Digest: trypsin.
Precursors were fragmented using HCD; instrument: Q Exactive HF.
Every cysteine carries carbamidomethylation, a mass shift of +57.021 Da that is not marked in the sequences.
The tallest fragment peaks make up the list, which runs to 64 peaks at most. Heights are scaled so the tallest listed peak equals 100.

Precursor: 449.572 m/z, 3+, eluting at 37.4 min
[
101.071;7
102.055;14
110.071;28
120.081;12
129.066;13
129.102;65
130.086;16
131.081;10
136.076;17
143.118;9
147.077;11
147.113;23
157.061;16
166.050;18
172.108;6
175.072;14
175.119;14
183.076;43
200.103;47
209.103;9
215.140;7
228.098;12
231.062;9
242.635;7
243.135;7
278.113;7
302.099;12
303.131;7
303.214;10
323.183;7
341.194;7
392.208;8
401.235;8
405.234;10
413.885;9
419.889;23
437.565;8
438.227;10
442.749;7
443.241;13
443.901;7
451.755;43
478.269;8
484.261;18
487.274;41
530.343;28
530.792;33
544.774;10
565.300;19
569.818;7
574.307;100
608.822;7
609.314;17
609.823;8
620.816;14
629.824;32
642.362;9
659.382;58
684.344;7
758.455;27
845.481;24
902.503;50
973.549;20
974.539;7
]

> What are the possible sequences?
AQSSAGSVENLRK
Est. probability: 0.99

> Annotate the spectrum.
574.307 = y11(2+), 129.102 = y1-H2O, 659.382 = y5, 902.503 = y8, 200.103 = b2, 451.755 = y8(2+), 183.076 = b2-NH3, 487.274 = y9(2+), 530.792 = y10(2+), 629.824 = y12-NH3(2+), 530.343 = y4, 758.455 = y6, 845.481 = y7, 147.113 = y1, 973.549 = y9, 565.300 = y11-H2O(2+), 130.086 = y1-NH3, 157.061 = internal-SS-H2O, 175.072 = internal-SS, 102.055 = imm(E), 443.241 = y8-NH3(2+), 129.066 = internal-AG, 147.077 = internal-SS-CO, 303.214 = y2, 642.362 = y5-NH3, 478.269 = y9-H2O(2+), 442.749 = y8-H2O(2+), 303.131 = internal-QSS, 443.901 = p-NH3(3+), 101.071 = imm(Q), 172.108 = a2

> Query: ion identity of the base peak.
For m/z 574.307, the assignment is y11(2+): the last 11 residues (SSAGSVENLRK), charge 2+.

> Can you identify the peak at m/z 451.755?
Peak at m/z 451.755, assigned y8(2+): the last 8 residues (GSVENLRK), charge 2+.

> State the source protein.
TAXI family TRAP transporter solute-binding subunit (KME65_19345, A0A944MAT4, Candidatus Thiodiazotropha), residues 66 to 78; the same sequence is also encoded elsewhere (other genes: 2).